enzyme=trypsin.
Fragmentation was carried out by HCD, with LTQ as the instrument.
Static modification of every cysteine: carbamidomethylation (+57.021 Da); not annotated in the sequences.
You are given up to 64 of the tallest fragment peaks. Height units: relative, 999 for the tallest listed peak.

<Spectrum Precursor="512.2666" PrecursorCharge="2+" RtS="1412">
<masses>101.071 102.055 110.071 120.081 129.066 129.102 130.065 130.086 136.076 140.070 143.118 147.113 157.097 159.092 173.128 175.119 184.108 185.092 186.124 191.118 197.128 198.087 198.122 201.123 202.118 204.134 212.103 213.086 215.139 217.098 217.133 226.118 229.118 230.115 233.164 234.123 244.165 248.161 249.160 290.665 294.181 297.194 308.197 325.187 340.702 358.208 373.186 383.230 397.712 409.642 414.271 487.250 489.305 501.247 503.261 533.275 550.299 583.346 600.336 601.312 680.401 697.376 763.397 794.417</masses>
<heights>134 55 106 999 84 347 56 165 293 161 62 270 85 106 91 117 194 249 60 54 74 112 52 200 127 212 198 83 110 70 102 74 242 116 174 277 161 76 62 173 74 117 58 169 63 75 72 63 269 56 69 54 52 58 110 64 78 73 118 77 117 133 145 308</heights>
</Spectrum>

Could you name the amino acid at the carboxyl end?
K, that is, lysine.

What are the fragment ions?
147.113  y1 +K
294.181  y2 +F
550.299  y4 +QQ
794.417  y6 +PF
397.712  y6++
230.115  b2 +QT
129.102  y1-H2O
130.086  y1-NH3
533.275  y4-NH3
212.103  b2-H2O
213.086  b2-NH3
101.071  a1
202.118  a2
503.261  precursor-H2O++
373.186  int(PFQ)
501.247  int(PFQQ)
120.081  immonium F

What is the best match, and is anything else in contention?
QTPFQQFK (98%)

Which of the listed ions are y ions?
y1, y2, y4 and y6.

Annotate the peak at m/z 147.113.
That peak, m/z 147.113, is y1: the last residue (K), charge 1+.

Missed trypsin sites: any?
None were missed.

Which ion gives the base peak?
The identity of the m/z 120.081 peak is immonium F: the immonium ion of phenylalanine.